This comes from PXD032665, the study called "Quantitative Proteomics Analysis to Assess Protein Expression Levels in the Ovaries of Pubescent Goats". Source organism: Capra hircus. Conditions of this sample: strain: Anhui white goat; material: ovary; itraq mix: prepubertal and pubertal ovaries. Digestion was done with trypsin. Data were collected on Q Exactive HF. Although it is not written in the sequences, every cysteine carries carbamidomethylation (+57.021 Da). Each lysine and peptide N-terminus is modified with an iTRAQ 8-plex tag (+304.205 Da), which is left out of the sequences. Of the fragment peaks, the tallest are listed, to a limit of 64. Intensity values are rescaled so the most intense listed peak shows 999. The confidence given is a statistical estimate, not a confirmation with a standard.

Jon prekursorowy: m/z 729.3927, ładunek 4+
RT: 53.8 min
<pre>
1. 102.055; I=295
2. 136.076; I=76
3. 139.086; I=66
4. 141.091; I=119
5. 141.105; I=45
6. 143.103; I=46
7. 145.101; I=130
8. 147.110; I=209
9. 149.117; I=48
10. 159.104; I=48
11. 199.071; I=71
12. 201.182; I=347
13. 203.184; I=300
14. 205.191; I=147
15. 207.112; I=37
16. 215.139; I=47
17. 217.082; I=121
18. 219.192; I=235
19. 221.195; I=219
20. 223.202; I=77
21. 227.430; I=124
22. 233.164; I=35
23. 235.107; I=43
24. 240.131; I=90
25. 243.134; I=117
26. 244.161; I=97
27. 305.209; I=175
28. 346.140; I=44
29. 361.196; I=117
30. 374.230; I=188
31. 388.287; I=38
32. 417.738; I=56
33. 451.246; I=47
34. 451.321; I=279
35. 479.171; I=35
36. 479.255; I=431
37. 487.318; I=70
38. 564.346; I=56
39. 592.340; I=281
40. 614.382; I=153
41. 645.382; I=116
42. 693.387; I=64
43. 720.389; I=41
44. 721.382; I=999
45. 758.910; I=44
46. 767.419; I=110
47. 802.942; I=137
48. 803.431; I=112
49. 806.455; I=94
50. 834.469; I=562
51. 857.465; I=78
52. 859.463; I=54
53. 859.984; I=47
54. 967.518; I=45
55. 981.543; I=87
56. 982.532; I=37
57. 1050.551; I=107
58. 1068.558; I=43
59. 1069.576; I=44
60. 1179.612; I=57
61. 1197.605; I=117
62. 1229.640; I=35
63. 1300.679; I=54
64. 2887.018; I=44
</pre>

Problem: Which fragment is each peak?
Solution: [(102.055, "immonium E"), (136.076, "immonium Y"), (305.209, "tag ion"), (451.321, "y_1"), (614.382, "y_2"), (645.382, "y_5 2+"), (758.910, "y_7-NH3 2+"), (767.419, "y_7 2+"), (802.942, "y_8 2+"), (857.465, "y_4"), (967.518, "b_5"), (1050.551, "b_6-H2O"), (1068.558, "b_6"), (1179.612, "b_7-H2O"), (1197.605, "b_7")]

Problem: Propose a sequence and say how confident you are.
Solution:
1. CLELFTELAEDKENYK 0.99

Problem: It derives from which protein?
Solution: Histidine kinase/HSP90-like ATPase domain-containing protein (A0A8C2PHA7), residues 523 to 538 (shared; other genes: 6).

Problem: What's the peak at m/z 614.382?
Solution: The annotation at m/z 614.382 is y_2, which stands for the last 2 residues (YK), charge 1+.

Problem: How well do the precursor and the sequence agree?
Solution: Error -5.0 ppm vs. calculated m/z 729.3963.

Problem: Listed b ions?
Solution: b5, b6 and b7.